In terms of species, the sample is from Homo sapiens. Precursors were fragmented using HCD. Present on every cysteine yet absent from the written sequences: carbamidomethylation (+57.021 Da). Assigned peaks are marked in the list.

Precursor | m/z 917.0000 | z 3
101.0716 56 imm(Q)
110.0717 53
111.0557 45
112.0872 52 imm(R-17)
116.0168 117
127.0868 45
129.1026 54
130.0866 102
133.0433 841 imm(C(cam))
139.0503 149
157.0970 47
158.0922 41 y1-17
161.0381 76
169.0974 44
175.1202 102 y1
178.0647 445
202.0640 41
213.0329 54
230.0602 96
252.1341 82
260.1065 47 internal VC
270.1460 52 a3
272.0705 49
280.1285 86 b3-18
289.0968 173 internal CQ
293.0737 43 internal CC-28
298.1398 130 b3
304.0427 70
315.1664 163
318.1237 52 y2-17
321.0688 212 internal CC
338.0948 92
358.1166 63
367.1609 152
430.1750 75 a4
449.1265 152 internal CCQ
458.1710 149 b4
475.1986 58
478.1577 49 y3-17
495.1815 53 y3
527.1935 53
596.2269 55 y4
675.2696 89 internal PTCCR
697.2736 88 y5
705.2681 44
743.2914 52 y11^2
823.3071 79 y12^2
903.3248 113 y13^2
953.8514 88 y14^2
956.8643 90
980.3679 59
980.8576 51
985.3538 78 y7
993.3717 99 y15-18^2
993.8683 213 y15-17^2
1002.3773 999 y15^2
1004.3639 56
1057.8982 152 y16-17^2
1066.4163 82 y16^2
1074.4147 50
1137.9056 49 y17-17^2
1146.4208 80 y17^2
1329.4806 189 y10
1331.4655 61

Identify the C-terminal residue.
The residue is arginine (R).

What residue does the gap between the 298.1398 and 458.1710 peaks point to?
Observed difference: 160.0312. Matching residue: cysteine (C) with carbamidomethylation. Residue mass: 160.0306.

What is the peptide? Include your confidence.
(-17.03)-QSVCCQPTCCRPSCCQTTCCR
Reliability: confident

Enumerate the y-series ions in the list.
y1, y3, y4, y5, y7, y10, y11, y12, y13, y14, y15, y16 and y17.

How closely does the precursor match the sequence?
Calculation gives m/z 917.0033, hence an error of -3.6 ppm.

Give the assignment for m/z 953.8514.
That peak, m/z 953.8514, is y14^2: the last 14 residues (TCCRPSCCQTTCCR), charge 2+.